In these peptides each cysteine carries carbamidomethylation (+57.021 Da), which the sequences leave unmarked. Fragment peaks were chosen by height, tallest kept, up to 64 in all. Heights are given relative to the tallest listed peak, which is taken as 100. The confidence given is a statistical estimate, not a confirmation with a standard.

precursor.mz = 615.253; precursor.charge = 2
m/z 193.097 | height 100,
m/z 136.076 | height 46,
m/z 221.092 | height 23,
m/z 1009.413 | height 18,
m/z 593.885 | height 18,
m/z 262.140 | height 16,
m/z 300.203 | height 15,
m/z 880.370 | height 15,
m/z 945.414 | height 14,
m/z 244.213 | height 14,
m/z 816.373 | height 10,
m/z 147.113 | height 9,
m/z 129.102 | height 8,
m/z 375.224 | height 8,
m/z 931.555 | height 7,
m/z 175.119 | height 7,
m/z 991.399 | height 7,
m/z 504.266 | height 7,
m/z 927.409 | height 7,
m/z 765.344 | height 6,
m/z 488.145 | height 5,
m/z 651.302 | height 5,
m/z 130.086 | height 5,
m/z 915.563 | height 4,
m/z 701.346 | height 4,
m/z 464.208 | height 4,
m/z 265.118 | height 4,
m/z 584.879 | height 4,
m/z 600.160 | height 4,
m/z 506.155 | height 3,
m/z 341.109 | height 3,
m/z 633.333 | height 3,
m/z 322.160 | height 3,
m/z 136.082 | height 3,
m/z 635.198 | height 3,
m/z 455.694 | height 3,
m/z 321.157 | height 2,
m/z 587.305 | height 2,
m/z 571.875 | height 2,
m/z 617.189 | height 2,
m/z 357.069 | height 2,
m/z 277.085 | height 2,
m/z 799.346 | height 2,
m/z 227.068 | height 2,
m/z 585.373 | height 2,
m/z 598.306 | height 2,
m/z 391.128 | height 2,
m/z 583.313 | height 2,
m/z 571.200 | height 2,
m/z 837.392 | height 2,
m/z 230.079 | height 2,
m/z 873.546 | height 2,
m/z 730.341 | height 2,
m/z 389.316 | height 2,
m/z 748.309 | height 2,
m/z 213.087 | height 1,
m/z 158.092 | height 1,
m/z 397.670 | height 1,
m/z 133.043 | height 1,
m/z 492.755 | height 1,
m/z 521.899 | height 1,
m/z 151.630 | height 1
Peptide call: GYEDNM(+15.99)EIDK, 99%
Modifications: oxidation on M6
Chemical formula: C50H76N12O22S
Calculated monoisotopic mass: 1228.4918 Da
Explained intensity: 68%
Cleavages seen: 8 of 9
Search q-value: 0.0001
Measured neutral mass: 1228.491 Da
Residues whose order the peaks leave open: G1-Y2
Peak labels: 147.113 is y1; 262.140 is y2; 375.224 is y3; 504.266 is y4; 651.302 is y5; 765.344 is y6; 880.370 is y7; 1009.413 is y8; 221.092 is b2; 129.102 is y1-H2O; 130.086 is y1-NH3; 587.305 is y5-CH4SO; 701.346 is y6-CH4SO; 816.373 is y7-CH4SO; 945.414 is y8-CH4SO; 991.399 is y8-H2O; 193.097 is a2; 230.079 is internal-DN; 277.085 is internal-M(+15.99)E; 391.128 is internal-NM(+15.99)E; 506.155 is internal-EDNM(+15.99); 136.076 is immonium Y

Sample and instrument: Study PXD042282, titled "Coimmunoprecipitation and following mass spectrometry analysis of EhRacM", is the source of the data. The sample material stems from Entamoeba histolytica HM-1:IMSS. Conditions of this sample: strain: HM-1:IMSS; material: trophozoites; genotype: empty vector (pEhEx-HA mock); treatment: DSP crosslinking; medium: BIS medium; extract: anti-HA co-immunoprecipitation eluate. The enzyme used for digestion was trypsin. Instrument = Orbitrap Fusion Lumos.